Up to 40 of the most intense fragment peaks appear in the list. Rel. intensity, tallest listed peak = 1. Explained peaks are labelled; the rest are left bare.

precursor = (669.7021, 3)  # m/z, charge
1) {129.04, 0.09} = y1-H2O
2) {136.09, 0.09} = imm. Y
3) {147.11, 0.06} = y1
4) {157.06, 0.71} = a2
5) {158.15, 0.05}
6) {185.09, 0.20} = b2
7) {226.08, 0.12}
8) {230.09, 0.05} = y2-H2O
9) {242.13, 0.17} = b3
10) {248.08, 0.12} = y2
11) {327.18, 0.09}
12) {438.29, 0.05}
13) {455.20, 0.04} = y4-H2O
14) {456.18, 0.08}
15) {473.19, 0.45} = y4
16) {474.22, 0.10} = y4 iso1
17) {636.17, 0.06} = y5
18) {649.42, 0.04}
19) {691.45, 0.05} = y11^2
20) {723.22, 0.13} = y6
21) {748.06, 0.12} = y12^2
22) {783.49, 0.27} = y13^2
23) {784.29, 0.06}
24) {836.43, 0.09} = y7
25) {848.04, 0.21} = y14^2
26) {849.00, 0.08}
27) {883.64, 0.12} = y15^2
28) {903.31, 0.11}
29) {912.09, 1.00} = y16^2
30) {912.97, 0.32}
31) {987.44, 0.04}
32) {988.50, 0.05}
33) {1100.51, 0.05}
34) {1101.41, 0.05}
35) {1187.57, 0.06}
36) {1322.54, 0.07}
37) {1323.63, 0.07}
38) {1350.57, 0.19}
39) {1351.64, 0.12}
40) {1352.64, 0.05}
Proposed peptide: ALGAEALERLFLSYPQTK - 80% or AIGAEALERLFLSYPQTK - 15%
These differ only by I and L, which have the same mass.

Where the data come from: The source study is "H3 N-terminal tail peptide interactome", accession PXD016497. Sample species: Xenopus laevis. Conditions of this sample: material: egg extract; extract: biotinylated H3.3 N-terminal tail peptide pull-down, streptavidin beads. The proteins underwent trypsin digestion. Instrument = Orbitrap Fusion; fragmentation = HCD. Fragment tolerance: 0.5 m/z.